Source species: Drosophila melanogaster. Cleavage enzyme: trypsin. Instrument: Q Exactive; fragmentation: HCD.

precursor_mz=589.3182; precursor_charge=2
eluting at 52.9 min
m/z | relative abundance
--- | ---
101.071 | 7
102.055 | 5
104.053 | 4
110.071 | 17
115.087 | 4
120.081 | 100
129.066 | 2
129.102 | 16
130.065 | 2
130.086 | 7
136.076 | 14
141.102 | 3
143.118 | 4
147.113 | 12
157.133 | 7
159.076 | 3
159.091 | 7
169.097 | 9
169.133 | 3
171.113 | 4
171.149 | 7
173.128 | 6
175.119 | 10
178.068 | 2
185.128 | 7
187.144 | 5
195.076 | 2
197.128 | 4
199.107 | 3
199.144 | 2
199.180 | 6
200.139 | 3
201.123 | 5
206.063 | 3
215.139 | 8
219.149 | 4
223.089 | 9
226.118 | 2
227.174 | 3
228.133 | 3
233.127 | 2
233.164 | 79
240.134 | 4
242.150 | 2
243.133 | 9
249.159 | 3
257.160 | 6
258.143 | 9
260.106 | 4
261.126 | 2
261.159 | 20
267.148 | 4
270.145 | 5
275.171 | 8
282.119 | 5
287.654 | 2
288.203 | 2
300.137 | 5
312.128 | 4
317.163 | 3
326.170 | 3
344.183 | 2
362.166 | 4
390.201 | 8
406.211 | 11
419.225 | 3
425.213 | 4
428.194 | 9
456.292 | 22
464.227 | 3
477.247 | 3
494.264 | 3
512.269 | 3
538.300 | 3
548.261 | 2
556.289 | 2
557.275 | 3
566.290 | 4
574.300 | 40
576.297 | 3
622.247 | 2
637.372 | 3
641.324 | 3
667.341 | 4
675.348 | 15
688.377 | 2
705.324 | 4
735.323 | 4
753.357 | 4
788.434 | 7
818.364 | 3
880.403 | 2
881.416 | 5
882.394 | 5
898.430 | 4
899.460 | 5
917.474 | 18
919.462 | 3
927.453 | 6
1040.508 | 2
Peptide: FIELTPAMQK (near certain, 99%)
Elemental formula: C54H88N12O15S; Calculated mass: 1176.6213 Da; Cleavages seen: 8 of 9; Protein match: COP9 signalosome complex subunit 7 (CSN7, Q9V4S8); Residues: 93-102; Taxon: Drosophila melanogaster; Measured neutral mass: 1176.622 Da
Fragment annotation:
mz,ion
120.081,imm. F
233.164,a2
574.300,y5
261.159,b2
917.474,y8
129.102,y1-H2O
675.348,y6
147.113,y1
406.211,y3
169.097,int(PA)
428.194,int(PAMQ)
258.143,y2-NH3
243.133,int(IE)
215.139,int(LT)
390.201,b3
275.171,y2
101.071,imm. Q
788.434,y7
130.086,y1-NH3
257.160,y2-H2O
300.137,int(PAM)
187.144,int(LT-CO)
899.460,y8-H2O
102.055,imm. E
270.145,int(TPA)
197.128,int(LT-H2O)
260.106,int(MQ)
171.113,int(TP-CO)
104.053,imm. M
326.170,int(ELT-H2O)
199.107,int(TP)
557.275,y5-NH3
477.247,y4
141.102,int(PA-CO)
344.183,int(ELT)
287.654,y5 2+